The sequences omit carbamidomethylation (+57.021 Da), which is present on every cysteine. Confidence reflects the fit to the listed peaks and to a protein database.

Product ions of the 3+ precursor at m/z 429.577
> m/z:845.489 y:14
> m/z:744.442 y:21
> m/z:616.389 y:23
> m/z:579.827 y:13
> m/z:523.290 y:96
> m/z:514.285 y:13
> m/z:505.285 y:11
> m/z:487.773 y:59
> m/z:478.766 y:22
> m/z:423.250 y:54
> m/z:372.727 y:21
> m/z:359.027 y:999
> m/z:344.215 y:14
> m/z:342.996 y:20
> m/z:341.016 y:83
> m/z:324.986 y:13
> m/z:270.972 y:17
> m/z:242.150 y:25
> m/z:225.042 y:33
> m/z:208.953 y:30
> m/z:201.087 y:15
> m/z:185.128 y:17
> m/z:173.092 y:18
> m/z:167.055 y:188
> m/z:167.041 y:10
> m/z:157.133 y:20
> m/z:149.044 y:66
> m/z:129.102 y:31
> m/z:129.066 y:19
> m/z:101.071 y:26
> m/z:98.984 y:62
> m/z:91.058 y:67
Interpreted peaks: 616.389 (y_6); 344.215 (y_7^2); 744.442 (y_8); 372.727 (y_8^2); 845.489 (y_9); 423.250 (y_9^2); 487.773 (y_10^2); 523.290 (y_11^2); 579.827 (y_12^2); 129.066 (b_2); 242.150 (b_3); 478.766 (y_10-H2O^2); 514.285 (y_11-H2O^2); 101.071 (a_2)
Candidates, best first:
1. GALAETGAGAKKGR, probability 99%
PTMs: none
Molecular formula: C53H95N19O18
Theoretical neutral mass: 1285.7102 Da
Explained intensity: 20%
Protein: Small ribosomal subunit protein uS5m (MRPS5, P82675)
Protein positions: 101-114
Protein's organism: Homo sapiens
Observed mass: 1285.709 Da
Order not shown by the fragments: G1-A2, G9-R14

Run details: Organisms in this study: Homo sapiens and Mus musculus. Protein cleavage by trypsin. The mass spectrometer was Q Exactive.